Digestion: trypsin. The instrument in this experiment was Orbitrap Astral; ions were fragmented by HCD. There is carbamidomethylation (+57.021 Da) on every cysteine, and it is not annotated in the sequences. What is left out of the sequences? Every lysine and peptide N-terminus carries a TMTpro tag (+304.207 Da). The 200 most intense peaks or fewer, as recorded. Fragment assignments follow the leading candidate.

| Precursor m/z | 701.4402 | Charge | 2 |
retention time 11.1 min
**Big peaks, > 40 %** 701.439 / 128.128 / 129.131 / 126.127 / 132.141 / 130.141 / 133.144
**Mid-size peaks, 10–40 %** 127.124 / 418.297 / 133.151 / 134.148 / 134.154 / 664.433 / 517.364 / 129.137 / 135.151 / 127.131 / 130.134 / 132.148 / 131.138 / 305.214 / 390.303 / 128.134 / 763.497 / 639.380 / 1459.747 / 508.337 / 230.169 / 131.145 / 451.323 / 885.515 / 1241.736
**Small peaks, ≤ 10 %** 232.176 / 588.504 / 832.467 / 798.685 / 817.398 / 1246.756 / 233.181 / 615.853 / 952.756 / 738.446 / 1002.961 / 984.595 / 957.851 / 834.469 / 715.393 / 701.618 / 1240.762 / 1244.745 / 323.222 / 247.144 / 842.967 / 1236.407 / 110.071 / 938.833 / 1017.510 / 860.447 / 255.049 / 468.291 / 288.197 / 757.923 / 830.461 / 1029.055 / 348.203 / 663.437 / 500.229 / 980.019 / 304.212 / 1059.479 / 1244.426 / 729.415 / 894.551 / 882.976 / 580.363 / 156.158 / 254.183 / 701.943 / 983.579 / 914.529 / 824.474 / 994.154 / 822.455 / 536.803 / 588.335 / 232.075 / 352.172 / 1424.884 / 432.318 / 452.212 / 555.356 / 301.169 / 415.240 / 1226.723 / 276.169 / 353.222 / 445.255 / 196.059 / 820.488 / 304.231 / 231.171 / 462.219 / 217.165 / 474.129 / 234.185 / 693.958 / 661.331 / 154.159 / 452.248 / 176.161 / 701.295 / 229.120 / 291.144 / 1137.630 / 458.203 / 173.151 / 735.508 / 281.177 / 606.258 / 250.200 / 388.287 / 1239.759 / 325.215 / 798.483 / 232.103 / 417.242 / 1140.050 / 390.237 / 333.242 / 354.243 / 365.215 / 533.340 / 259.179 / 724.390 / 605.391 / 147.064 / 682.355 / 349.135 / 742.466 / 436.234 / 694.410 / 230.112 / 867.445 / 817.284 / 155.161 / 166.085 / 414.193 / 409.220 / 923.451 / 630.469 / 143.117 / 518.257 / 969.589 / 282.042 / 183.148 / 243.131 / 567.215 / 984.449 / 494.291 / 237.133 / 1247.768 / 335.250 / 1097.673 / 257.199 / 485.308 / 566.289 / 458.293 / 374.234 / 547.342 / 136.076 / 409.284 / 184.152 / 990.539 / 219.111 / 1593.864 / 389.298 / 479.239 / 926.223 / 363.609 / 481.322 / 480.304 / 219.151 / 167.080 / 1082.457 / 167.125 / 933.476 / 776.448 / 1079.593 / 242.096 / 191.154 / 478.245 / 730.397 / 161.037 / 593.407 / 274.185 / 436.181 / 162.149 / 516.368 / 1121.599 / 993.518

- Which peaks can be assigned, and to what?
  [(126.127, "tag reporter"), (127.124, "tag reporter"), (127.131, "tag reporter"), (128.128, "tag reporter"), (128.134, "tag reporter"), (129.131, "tag reporter"), (129.137, "tag reporter"), (130.134, "tag reporter"), (130.141, "tag reporter"), (131.138, "tag reporter"), (131.145, "tag reporter"), (132.141, "tag reporter"), (132.148, "tag reporter"), (133.144, "tag reporter"), (133.151, "tag reporter"), (134.148, "tag reporter"), (134.154, "tag reporter"), (135.151, "tag reporter"), (305.214, "cleaved tag"), (390.303, "a1"), (418.297, "b1"), (451.323, "y1"), (508.337, "y2"), (517.364, "b2"), (639.380, "y3"), (664.433, "b3"), (701.439, "precursor++"), (701.943, "precursor++ isotope"), (735.508, "a4"), (738.446, "y4"), (763.497, "b4"), (885.515, "y5"), (894.551, "b5"), (984.595, "y6")]

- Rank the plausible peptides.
  LVFVMGK (prob. 0.99)

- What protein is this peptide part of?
  Profilin-2 (PFN2, P35080), residues 110 to 116.